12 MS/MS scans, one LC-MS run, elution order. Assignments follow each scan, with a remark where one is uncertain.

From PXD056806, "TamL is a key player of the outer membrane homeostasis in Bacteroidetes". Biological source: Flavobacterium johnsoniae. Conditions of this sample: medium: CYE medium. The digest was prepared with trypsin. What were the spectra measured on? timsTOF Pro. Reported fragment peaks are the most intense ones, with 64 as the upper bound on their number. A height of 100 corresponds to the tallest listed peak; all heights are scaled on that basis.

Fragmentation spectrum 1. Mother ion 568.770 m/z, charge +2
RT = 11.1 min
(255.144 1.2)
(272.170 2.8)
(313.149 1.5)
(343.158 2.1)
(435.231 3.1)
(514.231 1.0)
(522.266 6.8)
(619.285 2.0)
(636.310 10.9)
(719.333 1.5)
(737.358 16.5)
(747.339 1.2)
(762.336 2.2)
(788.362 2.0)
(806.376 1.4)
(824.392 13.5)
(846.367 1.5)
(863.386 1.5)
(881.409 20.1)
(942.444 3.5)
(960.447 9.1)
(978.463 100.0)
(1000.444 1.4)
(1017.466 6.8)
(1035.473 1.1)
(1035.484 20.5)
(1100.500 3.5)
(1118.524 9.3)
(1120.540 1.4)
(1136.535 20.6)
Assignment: TGPGSTNSYPR
Confidence: confident
Cleavages seen: 9 of 10 | Protein match: TonB-linked outer membrane protein, SusC/RagA family (SAMN05444388_101374, A0A1M5GE35) | Neutral mass: 1135.525 Da
Fragment annotation: y2+ (272.170), y3+ (435.231), y4+ (522.266), y5+ (636.310), y6+ (737.358), y7+ (824.392), y8+ (881.409), y9+ (978.463), y10+ (1035.484), b4+ (313.149), y2-NH3+ (255.144), y5-NH3+ (619.285), y7-H2O+ (806.376), y9-H2O+ (960.447), y10-H2O+ (1017.466), precursor+ (1136.535), internal PGST (343.158)

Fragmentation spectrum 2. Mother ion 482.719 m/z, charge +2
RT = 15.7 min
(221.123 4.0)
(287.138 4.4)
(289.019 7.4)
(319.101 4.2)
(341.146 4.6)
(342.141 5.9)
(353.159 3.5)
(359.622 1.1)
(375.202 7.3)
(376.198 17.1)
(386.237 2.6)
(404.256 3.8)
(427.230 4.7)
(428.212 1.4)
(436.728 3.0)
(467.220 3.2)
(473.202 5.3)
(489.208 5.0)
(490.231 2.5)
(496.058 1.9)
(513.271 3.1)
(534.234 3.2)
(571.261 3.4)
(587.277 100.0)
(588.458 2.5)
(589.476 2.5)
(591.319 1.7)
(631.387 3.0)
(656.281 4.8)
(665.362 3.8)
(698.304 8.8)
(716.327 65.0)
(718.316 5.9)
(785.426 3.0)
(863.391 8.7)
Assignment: TFEPDAER
Confidence: confident
Cleavages seen: 5 of 7 | Neutral mass: 963.423 Da
Fragment annotation: y3+ (375.202), y4+ (490.231), y5+ (587.277), y6+ (716.327), y7+ (863.391), y2-NH3+ (287.138), y4-NH3+ (473.202)

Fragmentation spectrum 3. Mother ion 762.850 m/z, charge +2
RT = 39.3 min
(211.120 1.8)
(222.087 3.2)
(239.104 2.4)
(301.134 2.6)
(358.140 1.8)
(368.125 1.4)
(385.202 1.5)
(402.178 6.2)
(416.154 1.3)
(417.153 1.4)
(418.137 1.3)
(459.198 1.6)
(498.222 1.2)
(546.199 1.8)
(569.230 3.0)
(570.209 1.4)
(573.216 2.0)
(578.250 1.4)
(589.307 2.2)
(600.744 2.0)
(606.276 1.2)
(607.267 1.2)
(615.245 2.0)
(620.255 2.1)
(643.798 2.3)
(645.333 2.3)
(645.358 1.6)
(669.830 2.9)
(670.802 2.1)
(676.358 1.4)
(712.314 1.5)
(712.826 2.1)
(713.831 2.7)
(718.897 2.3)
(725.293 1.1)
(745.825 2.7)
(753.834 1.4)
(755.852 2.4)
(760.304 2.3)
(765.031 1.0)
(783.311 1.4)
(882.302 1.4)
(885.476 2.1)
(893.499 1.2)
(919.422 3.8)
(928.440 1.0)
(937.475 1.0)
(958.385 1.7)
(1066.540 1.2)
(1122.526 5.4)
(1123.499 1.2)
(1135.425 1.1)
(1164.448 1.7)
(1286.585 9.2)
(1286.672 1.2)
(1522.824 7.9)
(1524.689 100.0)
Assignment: THYGFDQNGMNLK
Confidence: likely
Neutral mass: 1523.685 Da
Fragment annotation: y8+ (919.422), y10+ (1123.499), y11+ (1286.585), y11++ (643.798), y12++ (712.314), b3+ (402.178), b4+ (459.198), b5+ (606.276), a2+ (211.120), precursor-H2O++ (753.834), precursor+ (1524.689)

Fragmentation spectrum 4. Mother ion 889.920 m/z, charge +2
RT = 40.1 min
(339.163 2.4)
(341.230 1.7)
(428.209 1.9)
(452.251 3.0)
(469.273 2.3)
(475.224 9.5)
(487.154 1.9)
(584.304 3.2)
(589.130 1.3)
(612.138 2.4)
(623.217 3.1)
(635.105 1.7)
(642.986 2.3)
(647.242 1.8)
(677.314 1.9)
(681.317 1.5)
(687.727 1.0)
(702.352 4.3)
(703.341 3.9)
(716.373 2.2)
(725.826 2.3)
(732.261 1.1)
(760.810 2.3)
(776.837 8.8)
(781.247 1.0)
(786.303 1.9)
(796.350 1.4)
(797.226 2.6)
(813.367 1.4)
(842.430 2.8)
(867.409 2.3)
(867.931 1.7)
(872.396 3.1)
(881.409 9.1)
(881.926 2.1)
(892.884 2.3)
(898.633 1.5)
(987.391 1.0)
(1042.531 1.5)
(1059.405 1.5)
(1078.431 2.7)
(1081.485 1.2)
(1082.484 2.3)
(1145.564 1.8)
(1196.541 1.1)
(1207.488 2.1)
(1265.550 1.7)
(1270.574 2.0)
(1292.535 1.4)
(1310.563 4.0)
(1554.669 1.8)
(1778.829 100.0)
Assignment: LIGGQN(deam)NDTYNIENGR
Confidence: likely
Competing matches: LIGGQNN(deam)DTYNIENGR (unlikely)
Neutral mass: 1777.825 Da
Fragment annotation (top candidate): y4+ (475.224), y6+ (702.352), y9+ (1081.485), y11+ (1310.563), y14++ (776.837), b5+ (469.273), b6+ (584.304), b8+ (813.367), y11-H2O+ (1292.535), b5-NH3+ (452.251), b7-NH3+ (681.317), b8-NH3+ (796.350), precursor-NH3++ (881.409), precursor+ (1778.829)

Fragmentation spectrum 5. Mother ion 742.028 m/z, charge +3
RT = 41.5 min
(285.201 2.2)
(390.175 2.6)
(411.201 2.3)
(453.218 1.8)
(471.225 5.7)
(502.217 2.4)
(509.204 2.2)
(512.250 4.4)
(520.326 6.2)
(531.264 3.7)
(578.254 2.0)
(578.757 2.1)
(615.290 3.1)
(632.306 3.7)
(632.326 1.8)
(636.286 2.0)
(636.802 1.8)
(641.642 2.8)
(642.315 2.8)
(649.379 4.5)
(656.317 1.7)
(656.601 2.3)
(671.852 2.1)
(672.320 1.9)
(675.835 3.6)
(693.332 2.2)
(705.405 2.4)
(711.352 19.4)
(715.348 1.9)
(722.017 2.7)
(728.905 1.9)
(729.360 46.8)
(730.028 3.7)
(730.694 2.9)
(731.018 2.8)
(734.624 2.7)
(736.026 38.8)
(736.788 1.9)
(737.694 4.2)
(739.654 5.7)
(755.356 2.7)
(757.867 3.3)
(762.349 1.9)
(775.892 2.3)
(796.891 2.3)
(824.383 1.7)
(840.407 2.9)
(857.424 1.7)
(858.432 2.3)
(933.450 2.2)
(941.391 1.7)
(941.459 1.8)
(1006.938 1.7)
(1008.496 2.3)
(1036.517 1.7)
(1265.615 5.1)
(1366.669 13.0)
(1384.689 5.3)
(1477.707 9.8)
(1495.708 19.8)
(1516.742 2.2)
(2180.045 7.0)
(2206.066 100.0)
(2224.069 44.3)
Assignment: GLIVHQGTDDFT(-h2o)TQPTGNAGGR
Confidence: unlikely
Competing matches: GLIVHQGTDDFTT(-h2o)QPTGNAGGR (unlikely)
Neutral mass: 2223.062 Da
Fragment annotation (top candidate): y6+ (531.264), y7+ (632.306), y8+ (729.360), y9+ (857.424), b5+ (520.326), b7+ (705.405), b10+ (1036.517), b14+ (1495.708), b15++ (796.891), y7-NH3+ (615.290), y8-H2O+ (711.352), y10-NH3++ (471.225), y11-H2O++ (512.250), b14-H2O+ (1477.707), precursor-H2O+++ (736.026), precursor+ (2224.069)

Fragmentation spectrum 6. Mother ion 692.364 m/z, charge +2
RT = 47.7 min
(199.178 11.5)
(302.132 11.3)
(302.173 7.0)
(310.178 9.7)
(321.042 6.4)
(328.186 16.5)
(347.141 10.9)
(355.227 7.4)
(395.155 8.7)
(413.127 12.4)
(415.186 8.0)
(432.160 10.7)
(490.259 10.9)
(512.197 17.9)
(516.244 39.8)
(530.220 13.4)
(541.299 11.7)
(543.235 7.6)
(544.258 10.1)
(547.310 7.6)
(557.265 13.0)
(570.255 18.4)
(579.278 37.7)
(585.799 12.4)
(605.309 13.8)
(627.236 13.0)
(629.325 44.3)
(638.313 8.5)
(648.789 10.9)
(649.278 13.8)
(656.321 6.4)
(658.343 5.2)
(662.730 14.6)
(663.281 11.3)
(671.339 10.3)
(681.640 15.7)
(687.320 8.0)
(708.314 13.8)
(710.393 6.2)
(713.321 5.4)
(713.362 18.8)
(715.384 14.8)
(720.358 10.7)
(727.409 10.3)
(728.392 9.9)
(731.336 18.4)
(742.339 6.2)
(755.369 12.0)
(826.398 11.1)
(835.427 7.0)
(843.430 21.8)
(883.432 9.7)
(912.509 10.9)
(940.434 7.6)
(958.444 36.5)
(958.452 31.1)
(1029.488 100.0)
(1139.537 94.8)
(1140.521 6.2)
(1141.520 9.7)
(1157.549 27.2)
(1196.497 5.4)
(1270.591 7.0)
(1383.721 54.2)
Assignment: LLQADDVITN(-nh3)NGK
Confidence: unlikely
Competing matches: LLQADDVITNN(-nh3)GK (unlikely)
Neutral mass: 1382.713 Da
Fragment annotation (top candidate): y4+ (415.186), y5+ (516.244), y6+ (629.325), y7+ (728.392), y8+ (843.430), y9+ (958.444), y10+ (1029.488), y11+ (1157.549), y11++ (579.278), b3+ (355.227), b5+ (541.299), b6+ (656.321), y7-H2O+ (710.393), y8-NH3+ (826.398), y9-H2O+ (940.434), y11-H2O+ (1139.537), y11-NH3+ (1140.521), b6-H2O+ (638.313), a2+ (199.178), precursor+ (1383.721), internal DVI (328.186)

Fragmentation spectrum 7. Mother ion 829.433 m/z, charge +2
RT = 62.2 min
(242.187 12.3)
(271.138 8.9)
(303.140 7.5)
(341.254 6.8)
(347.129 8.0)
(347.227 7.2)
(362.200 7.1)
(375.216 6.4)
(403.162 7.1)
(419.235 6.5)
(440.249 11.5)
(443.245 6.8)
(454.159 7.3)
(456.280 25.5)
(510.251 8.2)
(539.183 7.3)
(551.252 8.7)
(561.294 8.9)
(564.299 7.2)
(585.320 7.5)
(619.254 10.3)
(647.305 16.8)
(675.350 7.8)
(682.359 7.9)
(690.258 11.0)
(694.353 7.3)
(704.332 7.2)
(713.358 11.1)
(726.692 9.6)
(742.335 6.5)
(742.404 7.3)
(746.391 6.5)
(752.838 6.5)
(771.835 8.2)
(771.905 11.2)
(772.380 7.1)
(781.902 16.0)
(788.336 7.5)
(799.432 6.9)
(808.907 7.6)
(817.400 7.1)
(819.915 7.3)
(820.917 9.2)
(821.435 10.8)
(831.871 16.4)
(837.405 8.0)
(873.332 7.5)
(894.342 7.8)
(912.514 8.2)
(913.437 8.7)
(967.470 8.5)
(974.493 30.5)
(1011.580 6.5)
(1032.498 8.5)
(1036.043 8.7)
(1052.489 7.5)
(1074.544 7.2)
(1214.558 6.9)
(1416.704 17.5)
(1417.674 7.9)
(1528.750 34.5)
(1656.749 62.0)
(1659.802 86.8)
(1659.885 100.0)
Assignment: LKVDEVN(deam)LVSSYYK
Confidence: confident
Cleavages seen: 8 of 13 | Protein match: DUF3570 domain-containing protein (SAMN05444388_12510, A0A1M5W928) | Neutral mass: 1656.851 Da
Fragment annotation: y5+ (647.305), y8+ (974.493), y12+ (1416.704), b2+ (242.187), b3+ (341.254), b4+ (456.280), b5+ (585.320), b7+ (799.432), b8+ (912.514), b9+ (1011.580), precursor-NH3++ (820.917)

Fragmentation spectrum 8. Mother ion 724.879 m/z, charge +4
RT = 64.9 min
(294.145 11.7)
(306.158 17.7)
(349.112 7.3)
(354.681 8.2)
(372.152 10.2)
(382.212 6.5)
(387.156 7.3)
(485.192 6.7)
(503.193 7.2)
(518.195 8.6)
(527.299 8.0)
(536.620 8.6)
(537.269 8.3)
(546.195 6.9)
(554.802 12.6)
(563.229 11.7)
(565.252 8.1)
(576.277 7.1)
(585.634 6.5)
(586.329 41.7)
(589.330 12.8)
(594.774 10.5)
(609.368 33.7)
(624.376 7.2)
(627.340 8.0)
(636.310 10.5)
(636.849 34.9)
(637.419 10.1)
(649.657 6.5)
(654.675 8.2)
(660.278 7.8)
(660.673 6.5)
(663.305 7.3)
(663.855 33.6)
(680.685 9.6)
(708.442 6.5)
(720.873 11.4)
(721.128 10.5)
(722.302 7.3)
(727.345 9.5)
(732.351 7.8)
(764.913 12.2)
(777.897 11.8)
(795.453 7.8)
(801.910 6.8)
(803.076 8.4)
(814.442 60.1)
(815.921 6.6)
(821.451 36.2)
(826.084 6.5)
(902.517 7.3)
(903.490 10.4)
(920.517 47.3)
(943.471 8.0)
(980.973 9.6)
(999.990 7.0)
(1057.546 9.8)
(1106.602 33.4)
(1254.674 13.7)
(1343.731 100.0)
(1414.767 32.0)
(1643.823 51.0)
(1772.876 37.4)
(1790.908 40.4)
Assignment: (pyro)-ETVNGKPLVWFDNAATTQKPQSVIDR
Confidence: possible
Neutral mass: 2895.487 Da
Fragment annotation: y5+ (589.330), y7+ (814.442), y10++ (586.329), y11++ (636.849), y12+ (1343.731), y13+ (1414.767), y14++ (764.913), y15+ (1643.823), y16+ (1790.908), b6++ (306.158), b7++ (354.681), b8+ (821.451), b9+ (920.517), b10+ (1106.602), b11++ (627.340), y11-H2O+ (1254.674), y12-NH3++ (663.855), y16-H2O+ (1772.876), b3-H2O+ (294.145), b9-H2O+ (902.517), b9-NH3+ (903.490), internal DNAA (372.152), internal WFDN (563.229)

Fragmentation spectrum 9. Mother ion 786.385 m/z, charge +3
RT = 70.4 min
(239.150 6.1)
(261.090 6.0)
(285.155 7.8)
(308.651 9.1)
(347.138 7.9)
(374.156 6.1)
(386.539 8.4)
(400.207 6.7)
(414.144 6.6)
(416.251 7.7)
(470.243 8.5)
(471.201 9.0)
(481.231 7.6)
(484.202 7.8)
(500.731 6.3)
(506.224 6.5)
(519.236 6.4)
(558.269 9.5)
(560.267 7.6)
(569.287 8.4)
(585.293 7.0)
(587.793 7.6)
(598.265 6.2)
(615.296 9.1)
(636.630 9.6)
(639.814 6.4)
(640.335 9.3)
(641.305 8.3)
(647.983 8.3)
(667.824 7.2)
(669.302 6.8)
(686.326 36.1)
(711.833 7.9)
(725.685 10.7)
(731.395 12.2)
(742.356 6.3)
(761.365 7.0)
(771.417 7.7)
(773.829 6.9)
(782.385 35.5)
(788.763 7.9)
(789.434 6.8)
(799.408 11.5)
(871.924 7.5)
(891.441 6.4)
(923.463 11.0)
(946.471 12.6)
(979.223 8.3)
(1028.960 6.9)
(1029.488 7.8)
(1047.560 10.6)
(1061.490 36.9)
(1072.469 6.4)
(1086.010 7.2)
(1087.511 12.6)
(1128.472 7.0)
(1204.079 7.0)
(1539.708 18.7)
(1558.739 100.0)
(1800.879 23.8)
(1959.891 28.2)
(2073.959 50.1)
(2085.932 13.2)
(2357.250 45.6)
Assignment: IAVNC(cam)GAIPEGTIDSELFGHEK
Confidence: probable
Cleavages seen: 10 of 21 | Neutral mass: 2356.133 Da
Fragment annotation: y4+ (470.243), y8+ (946.471), y9+ (1061.490), y10++ (587.793), y14+ (1558.739), y16++ (871.924), y18+ (1959.891), y19+ (2073.959), b5+ (558.269), b6+ (615.296), b7+ (686.326), b8+ (799.408), y17-H2O++ (891.441), y19-NH3++ (1028.960), b6-NH3+ (598.265), b7-NH3+ (669.302), b8-NH3+ (782.385), a8+ (771.417), internal AVN (285.155), internal FGHE (471.201)

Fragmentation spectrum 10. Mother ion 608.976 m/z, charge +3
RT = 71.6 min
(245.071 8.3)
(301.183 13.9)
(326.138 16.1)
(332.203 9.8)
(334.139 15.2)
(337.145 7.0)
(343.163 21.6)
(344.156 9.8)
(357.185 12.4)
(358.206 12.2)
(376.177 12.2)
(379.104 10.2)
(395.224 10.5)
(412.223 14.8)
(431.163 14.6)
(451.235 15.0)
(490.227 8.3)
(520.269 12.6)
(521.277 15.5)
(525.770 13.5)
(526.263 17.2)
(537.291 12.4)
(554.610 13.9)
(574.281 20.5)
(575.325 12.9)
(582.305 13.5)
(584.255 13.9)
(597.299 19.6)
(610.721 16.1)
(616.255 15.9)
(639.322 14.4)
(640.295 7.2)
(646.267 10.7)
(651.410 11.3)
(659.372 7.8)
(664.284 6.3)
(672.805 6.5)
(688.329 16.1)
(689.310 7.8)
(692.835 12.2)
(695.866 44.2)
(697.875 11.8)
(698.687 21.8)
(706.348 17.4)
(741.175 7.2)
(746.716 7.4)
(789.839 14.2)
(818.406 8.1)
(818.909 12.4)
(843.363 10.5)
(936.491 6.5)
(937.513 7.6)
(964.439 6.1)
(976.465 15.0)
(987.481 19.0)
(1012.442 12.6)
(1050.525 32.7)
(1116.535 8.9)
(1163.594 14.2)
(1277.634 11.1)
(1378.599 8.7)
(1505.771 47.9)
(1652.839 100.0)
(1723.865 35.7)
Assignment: TAFDINLNGN(deam)NLFDKK
Confidence: unlikely
Competing matches: TAFDINLNGNN(deam)LFDKK (unlikely); TAFDINLN(deam)GNNLFDKK (unlikely)
Protein match: Iron complex outermembrane recepter protein (SAMN05444388_101631, A0A1M5H058) | Neutral mass: 1823.906 Da
Fragment annotation (top candidate): y8+ (936.491), y9+ (1050.525), y9++ (525.770), y10+ (1163.594), y10++ (582.305), y11+ (1277.634), y11++ (639.322), y12++ (695.866), y13+ (1505.771), y14+ (1652.839), y15+ (1723.865), y4-NH3+ (520.269), y14-NH3++ (818.406), internal AFD (334.139), internal DIN (343.163), internal FDIN (490.227), y14-NH3++ iso1 (818.909)

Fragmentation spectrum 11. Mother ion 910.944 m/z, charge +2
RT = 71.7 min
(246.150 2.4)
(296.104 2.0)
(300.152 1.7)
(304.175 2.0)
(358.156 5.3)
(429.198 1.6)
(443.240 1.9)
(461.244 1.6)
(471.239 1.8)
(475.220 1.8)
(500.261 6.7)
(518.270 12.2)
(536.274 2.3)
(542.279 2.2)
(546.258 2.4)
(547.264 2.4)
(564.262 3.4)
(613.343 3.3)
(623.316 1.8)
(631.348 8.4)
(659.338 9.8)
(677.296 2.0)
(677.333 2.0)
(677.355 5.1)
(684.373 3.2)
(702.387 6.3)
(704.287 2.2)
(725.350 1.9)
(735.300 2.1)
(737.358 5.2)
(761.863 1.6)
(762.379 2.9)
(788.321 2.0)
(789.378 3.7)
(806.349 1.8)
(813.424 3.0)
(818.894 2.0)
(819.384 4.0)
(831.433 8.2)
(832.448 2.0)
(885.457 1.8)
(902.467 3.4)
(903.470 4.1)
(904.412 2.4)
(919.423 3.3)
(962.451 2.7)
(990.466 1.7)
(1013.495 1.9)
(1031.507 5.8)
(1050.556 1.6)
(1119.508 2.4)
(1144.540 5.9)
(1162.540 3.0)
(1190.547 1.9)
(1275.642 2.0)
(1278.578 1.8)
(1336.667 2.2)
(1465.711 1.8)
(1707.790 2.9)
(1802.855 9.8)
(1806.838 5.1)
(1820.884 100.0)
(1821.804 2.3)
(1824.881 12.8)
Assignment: LADT(-h2o)YLMEAEALGGTGAR
Confidence: possible
Competing matches: LAD(-h2o)TYLMEAEALGGTGAR (unlikely)
Neutral mass: 1819.873 Da
Fragment annotation (top candidate): y5+ (461.244), y6+ (518.270), y7+ (631.348), y8+ (702.387), y9+ (831.433), y10+ (902.467), y11+ (1031.507), y12+ (1162.540), y13+ (1275.642), y16++ (818.894), y17+ (1707.790), b3+ (300.152), b5+ (546.258), b6+ (659.338), b8+ (919.423), b9+ (990.466), b10+ (1119.508), b11+ (1190.547), y5-H2O+ (443.240), y6-H2O+ (500.261), y7-H2O+ (613.343), y8-H2O+ (684.373), y9-H2O+ (813.424), y10-NH3+ (885.457), y11-H2O+ (1013.495), y12-H2O+ (1144.540), precursor+ (1820.884), internal DT(-h2o)YL (475.220)

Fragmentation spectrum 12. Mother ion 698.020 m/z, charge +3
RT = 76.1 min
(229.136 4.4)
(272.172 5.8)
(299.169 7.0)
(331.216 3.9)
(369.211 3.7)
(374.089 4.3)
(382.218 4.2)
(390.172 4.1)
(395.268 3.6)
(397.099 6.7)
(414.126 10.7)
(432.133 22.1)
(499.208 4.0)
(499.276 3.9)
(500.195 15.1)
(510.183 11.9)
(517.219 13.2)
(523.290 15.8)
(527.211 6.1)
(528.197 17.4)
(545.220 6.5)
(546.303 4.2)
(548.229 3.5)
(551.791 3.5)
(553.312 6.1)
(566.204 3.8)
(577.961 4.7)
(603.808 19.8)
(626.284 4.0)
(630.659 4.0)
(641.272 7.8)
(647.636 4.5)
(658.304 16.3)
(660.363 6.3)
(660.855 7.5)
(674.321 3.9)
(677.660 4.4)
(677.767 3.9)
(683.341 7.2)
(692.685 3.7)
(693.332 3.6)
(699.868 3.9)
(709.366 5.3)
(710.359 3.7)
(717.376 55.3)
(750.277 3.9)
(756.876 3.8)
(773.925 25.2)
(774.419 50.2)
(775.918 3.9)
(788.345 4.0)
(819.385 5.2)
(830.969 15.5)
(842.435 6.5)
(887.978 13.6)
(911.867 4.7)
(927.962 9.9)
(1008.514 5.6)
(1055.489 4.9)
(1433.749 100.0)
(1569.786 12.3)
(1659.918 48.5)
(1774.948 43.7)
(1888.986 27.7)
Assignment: SDNDLINIDLNFISADRR as its M+1 isotope
Confidence: confident
Cleavages seen: 9 of 17 | Neutral mass: 2091.038 Da (M+1 peak)
Fragment annotation: y2+ (331.216), y9++ (546.303), y10++ (603.808), y11++ (660.363), y12+ (1433.749), y12++ (717.376), y13++ (773.925), y14+ (1659.918), y15+ (1774.948), y15++ (887.978), y16+ (1888.986), b4+ (432.133), b5+ (545.220), b6+ (658.304), y4-H2O+ (499.276), b4-H2O+ (414.126), b5-H2O+ (527.211), b5-NH3+ (528.197), b6-NH3+ (641.272)